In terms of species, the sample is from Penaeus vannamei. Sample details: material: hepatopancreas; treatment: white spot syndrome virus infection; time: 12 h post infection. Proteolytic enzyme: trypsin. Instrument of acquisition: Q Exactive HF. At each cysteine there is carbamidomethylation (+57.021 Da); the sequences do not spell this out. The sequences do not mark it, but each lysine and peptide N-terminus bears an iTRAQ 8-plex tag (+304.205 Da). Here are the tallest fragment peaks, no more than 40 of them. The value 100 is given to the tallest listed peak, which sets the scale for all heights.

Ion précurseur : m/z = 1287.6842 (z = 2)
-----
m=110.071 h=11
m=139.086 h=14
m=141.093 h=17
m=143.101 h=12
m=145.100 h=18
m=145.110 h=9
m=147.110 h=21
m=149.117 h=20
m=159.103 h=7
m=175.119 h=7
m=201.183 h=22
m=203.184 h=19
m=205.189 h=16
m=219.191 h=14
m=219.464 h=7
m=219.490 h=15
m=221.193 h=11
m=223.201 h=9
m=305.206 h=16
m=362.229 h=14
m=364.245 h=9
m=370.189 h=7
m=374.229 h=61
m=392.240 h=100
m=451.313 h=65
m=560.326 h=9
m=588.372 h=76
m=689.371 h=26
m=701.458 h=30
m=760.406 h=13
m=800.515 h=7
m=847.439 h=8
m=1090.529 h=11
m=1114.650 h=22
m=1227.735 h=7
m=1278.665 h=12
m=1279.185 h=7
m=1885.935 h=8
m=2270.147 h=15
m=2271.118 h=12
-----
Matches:
1. SPAEASNEQELGEQVIHK	99%
Monoisotopic mass: 2573.3547 Da
Intensity explained: 53%
Cleavages seen: 12 of 17
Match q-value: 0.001
Residues whose order the peaks leave open: P2-A3, N7-E8, Q9-E10, G12-Q14
Fragment matches: b1 392.240, y2 588.372, y1 451.313, y3 701.458, b4 689.371, y7 1114.650, b5 760.406, parent-H2O(2+) 1278.665, b8 1090.529, H immonium 110.071, a1 364.245, b3 560.326, b6 847.439, parent-NH3(2+) 1279.185, y8 1227.735, y4 800.515